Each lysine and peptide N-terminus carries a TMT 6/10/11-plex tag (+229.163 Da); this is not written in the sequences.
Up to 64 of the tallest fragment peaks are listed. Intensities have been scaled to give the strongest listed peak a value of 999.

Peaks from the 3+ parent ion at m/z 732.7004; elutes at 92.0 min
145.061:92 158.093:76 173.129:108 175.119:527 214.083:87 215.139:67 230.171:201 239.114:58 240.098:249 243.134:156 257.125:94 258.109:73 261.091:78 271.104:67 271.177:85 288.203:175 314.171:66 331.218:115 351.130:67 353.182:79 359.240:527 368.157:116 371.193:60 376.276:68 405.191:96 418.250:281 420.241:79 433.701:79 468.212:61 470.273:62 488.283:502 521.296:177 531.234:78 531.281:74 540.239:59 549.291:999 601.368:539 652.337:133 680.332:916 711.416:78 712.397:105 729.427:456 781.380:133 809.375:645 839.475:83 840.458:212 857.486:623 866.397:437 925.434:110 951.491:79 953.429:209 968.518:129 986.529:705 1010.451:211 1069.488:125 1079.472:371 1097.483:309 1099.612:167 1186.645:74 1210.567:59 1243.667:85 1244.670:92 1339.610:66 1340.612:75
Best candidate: TSMMEGSGSLEQQLEALR (99%)
Modified residues: only the fixed ones; Intensity explained: 92%; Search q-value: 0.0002; From protein: Spectrin alpha chain (alpha-Spec, P13395); Location: 2174-2191
Marked peaks: y1+ = 175.119; y2+ = 288.203; y3+ = 359.240; y4+ = 488.283; y5+ = 601.368; y6+ = 729.427; y7+ = 857.486; y8+ = 986.529; y9+ = 1099.612; y10+ = 1186.645; y11+ = 1243.667; b1+ = 331.218; b2+ = 418.250; b3+ = 549.291; b4+ = 680.332; b5+ = 809.375; b6+ = 866.397; b7+ = 953.429; b8+ = 1010.451; b9+ = 1097.483; b10+ = 1210.567; b11+ = 1339.610; y1-NH3+ = 158.093; y2-NH3+ = 271.177; y4-H2O+ = 470.273; y6-H2O+ = 711.416; y6-NH3+ = 712.397; y7-H2O+ = 839.475; y7-NH3+ = 840.458; y7-H2O++ = 420.241; y8-H2O+ = 968.518; b3-H2O+ = 531.281; b9-H2O+ = 1079.472; a3+ = 521.296; a4+ = 652.337; a5+ = 781.380; a7+ = 925.434; a9+ = 1069.488; internal GS = 145.061; internal LE-CO = 215.139; internal EQ-H2O = 240.098; internal LE = 243.134; internal QQ = 257.125; internal EQ = 258.109; internal ME = 261.091; internal LEA = 314.171; internal LEQ-H2O = 353.182; internal LEQ = 371.193; intact tag = 230.171; y11+ isotope = 1244.670; b11+ isotope = 1340.612

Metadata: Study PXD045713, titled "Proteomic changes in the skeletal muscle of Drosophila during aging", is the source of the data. Sample species: Drosophila melanogaster. The sample: run type: fraction series; strain: w1118; material: thorax (skeletal muscle), male; mixed conditions: age 1 week and 8 weeks; fraction: 15. The peptides result from digestion with trypsin. Acquisition: HCD on Orbitrap Fusion.